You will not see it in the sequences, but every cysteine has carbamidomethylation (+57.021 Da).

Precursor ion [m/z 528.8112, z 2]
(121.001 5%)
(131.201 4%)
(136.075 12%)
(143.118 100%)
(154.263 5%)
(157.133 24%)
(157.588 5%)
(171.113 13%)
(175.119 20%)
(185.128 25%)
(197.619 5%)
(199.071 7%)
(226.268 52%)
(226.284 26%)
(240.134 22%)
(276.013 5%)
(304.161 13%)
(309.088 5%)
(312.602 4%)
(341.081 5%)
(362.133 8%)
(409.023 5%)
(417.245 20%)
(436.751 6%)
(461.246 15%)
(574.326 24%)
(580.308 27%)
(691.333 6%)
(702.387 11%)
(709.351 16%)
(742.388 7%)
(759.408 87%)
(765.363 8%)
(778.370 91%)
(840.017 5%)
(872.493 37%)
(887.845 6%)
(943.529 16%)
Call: LALGQLNTAR
Probability: 99%
Mass error: -0.8 ppm; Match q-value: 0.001; From protein: Nucleolar GTP-binding protein 1 (CHLRE_10g459500v5, A0A2K3DBT0); Residues: 95-104; Order not shown by the fragments: N7-A9
Explained peaks:
157.133: a2
175.119: y1
185.128: b2
436.751: y8++
461.246: y4
574.326: y5
702.387: y6
742.388: y7-NH3
759.408: y7
872.493: y8
943.529: y9

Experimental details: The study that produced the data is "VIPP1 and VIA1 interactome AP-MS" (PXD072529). Species listed for the study: Synechocystis sp. PCC 6803 and Chlamydomonas reinhardtii. Conditions of this sample: extract: co-immunoprecipitation eluate, in-gel trypsin digest. Cleaved with trypsin. The fragments were produced by HCD.